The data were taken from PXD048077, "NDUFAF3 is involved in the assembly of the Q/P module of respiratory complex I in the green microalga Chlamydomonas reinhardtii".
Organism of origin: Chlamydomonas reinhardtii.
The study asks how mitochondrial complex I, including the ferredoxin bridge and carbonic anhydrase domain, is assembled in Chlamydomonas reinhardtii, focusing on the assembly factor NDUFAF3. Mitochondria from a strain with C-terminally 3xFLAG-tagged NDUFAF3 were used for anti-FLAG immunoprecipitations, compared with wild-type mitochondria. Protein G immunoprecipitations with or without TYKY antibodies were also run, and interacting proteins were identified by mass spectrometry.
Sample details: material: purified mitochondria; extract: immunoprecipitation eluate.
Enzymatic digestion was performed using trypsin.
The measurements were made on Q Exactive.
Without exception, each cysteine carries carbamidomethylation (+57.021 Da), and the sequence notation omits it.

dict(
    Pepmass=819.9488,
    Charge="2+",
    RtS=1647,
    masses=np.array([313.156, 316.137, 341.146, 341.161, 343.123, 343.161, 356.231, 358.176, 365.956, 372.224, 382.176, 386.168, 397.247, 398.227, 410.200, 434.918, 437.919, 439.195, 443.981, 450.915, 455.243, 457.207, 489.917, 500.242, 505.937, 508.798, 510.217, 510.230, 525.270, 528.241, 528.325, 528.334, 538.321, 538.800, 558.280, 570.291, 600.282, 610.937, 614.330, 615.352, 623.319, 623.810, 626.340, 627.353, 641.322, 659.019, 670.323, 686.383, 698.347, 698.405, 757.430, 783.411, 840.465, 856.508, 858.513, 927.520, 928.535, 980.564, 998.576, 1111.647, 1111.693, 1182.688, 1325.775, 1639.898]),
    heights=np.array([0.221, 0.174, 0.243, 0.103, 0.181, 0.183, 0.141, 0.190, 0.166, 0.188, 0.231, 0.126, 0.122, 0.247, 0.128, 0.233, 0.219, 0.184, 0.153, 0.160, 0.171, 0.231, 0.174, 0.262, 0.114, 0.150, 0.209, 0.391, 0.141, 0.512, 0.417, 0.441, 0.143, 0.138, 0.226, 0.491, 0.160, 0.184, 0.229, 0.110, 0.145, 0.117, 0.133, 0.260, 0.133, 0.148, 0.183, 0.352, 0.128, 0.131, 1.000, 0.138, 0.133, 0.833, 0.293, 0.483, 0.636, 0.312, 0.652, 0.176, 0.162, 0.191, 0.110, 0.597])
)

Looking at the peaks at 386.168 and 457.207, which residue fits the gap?
The match is alanine (A): gap 71.039, residue mass 71.037.

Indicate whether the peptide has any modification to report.
No, nothing to report.

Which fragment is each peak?
343.161 is internal EAAA; 386.168 is b5; 439.195 is b6-H2O; 457.207 is b6; 500.242 is a7; 510.230 is b7-H2O; 528.241 is b7; 528.325 is y5; 615.352 is y6; 623.319 is b8-H2O; 641.322 is b8; 686.383 is y7; 698.405 is y16 2+; 757.430 is y8; 783.411 is b10; 856.508 is y9; 927.520 is y10; 980.564 is y11-H2O; 998.576 is y11; 1111.647 is y12; 1182.688 is y13

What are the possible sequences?
GGEAAAAIAAVAASPGAKR
Probability correct: 0.99

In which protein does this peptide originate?
Uncharacterized protein (CHLRE_06g296500v5, A8IPD5), residues 619 to 637.